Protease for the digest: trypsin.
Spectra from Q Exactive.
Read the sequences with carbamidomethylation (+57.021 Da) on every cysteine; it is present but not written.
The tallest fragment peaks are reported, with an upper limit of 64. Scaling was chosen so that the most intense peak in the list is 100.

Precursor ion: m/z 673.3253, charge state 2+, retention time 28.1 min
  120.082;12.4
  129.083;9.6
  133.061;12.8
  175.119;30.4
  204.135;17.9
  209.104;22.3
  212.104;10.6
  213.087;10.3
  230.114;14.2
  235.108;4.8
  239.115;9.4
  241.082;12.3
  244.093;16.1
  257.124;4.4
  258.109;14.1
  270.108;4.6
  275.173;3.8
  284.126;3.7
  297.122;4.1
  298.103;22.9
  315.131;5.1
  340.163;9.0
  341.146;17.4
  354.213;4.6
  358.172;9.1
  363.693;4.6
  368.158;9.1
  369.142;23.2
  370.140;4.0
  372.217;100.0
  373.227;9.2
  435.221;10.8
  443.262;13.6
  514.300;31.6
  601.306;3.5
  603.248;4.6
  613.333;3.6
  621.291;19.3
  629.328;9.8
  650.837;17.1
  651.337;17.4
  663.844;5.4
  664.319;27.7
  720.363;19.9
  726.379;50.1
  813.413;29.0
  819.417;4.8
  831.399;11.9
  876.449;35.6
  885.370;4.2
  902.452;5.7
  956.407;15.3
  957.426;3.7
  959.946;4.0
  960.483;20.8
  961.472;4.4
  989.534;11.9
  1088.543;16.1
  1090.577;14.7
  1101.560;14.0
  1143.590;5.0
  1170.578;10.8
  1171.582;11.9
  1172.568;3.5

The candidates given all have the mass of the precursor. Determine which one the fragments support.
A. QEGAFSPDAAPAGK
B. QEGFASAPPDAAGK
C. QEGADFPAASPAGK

Option: A; peptide: QEGAFSPDAAPAGK. For the b and y ions, the match counts are 12 for A, 8 for B and 7 for C.

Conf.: near certain, 99%
Peaks accounted for:
* 726.379 = y8
* 514.300 = y6
* 813.413 = y9
* 664.319 = precursor-H2O(2+)
* 369.142 = b4-NH3
* 298.103 = b3-NH3
* 960.483 = y10
* 204.135 = y2
* 1088.543 = y12
* 956.407 = b10-H2O
* 230.114 = a2
* 258.109 = b2
* 443.262 = y5
* 120.082 = F immonium
* 241.082 = b2-NH3
* 213.087 = PD internal
* 629.328 = y7
* 368.158 = b4-H2O
* 315.131 = b3
* 235.108 = FS internal
* 354.213 = y4-H2O
* 363.693 = y8(2+)
* 603.248 = b6-NH3
* 885.370 = b9-H2O
* 297.122 = b3-H2O
* 275.173 = y3
* 284.126 = PDA internal